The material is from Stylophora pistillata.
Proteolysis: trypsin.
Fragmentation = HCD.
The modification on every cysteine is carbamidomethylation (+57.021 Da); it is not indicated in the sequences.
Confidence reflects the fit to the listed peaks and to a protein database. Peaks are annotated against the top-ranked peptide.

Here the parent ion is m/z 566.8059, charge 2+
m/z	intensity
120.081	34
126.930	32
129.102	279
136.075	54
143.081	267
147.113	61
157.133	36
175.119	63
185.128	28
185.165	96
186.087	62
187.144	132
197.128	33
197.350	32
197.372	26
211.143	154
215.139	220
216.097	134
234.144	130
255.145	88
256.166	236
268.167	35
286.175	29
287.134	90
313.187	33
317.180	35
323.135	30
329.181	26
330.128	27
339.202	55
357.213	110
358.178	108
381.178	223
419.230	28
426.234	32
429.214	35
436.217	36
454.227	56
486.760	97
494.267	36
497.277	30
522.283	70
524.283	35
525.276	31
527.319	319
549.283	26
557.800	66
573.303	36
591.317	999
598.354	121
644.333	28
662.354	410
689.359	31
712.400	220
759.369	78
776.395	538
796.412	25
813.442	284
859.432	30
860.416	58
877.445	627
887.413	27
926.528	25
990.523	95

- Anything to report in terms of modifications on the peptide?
  Reportable modification: yes; oxidation on M9.

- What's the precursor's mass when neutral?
  Result 1131.597 Da; calc: (m/z − 1.00728) × 2.

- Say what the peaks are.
  591.317 y_5 | 877.445 y_8 | 776.395 y_7 | 662.354 y_6 | 527.319 y_5-CH4SO | 813.442 y_8-CH4SO | 129.102 y_1-H2O | 143.081 b_2 | 256.166 b_3 | 381.178 y_3 | 712.400 y_7-CH4SO | 215.139 int LT | 211.143 int PI | 216.097 int TN | 187.144 int LT-CO | 234.144 y_2 | 598.354 y_6-CH4SO | 357.213 b_4 | 358.178 int PIM[Oxidation] | 486.760 y_9-H2O 2+ | 990.523 y_9 | 287.134 int TNA | 759.369 y_7-NH3 | 522.283 y_10-H2O 2+ | 557.800 precursor-H2O 2+ | 186.087 int NA | 147.113 y_1 | 860.416 y_8-NH3 | 454.227 b_5-NH3 | 339.202 b_4-H2O | 573.303 y_5-H2O | 157.133 int AL-CO | 494.267 y_4 | 429.214 int APIM[Oxidation] | 317.180 y_3-CH4SO | 268.167 int ALT-H2O | 524.283 b_6-H2O | 197.128 int LT-H2O | 859.432 y_8-H2O | 286.175 int ALT | 185.128 int AL | 329.181 int LTN | 926.528 y_9-CH4SO

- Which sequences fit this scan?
  1. AALTNAPIM[Oxidation]SK [0.99]